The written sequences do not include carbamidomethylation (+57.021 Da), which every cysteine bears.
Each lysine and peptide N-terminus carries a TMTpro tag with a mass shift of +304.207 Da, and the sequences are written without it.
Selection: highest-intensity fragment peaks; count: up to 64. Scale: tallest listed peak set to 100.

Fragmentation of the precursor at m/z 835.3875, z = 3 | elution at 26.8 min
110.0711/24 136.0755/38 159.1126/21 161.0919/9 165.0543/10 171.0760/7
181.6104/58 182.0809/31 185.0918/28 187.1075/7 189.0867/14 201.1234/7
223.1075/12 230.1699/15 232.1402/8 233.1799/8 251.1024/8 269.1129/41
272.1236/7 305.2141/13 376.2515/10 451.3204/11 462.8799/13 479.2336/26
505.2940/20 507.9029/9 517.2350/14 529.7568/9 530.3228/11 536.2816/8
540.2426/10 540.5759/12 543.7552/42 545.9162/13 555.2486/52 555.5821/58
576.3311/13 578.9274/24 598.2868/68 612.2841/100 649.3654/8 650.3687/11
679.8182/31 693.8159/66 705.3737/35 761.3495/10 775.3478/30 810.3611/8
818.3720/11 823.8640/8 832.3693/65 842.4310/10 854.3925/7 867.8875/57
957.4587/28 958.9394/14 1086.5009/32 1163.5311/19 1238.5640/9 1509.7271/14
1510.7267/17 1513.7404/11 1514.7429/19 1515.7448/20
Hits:
1. AEAEHDEHYYNAISVTTSY	99%
PTMs: only the fixed ones
Monoisotopic mass: 2503.1464 Da
Matched intensity: 54%
Cleavages seen: 14 of 18
Source protein: RNA polymerase-associated protein CTR9 homolog (CTR9, Q6PD62)
Neutral mass: 2503.141 Da
Peptide ends: one end was not made by the enzyme
Ion assignments:
110.0711 imm H
136.0755 imm Y
159.1126 SV-CO internal
161.0919 TS-CO internal
171.0760 TS-H2O internal
182.0809 y1
187.1075 SV internal
189.0867 TS internal
201.1234 IS internal
251.1024 y2-H2O
269.1129 y2
305.2141 whole tag
376.2515 b1
479.2336 b6²⁺
505.2940 b2
543.7552 b7²⁺
576.3311 b3
612.2841 b8²⁺
693.8159 b9²⁺
705.3737 b4
775.3478 b10²⁺
832.3693 b11²⁺
842.4310 b5
867.8875 b12²⁺
957.4587 b6
958.9394 b14-H2O²⁺
1086.5009 b7

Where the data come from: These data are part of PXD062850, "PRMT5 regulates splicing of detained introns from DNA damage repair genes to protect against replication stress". The sample was prepared from Homo sapiens. The sample: material: Merkel cell carcinoma cells. Proteins were digested with trypsin. Peptides were fragmented with HCD and the spectra were recorded on Orbitrap Eclipse.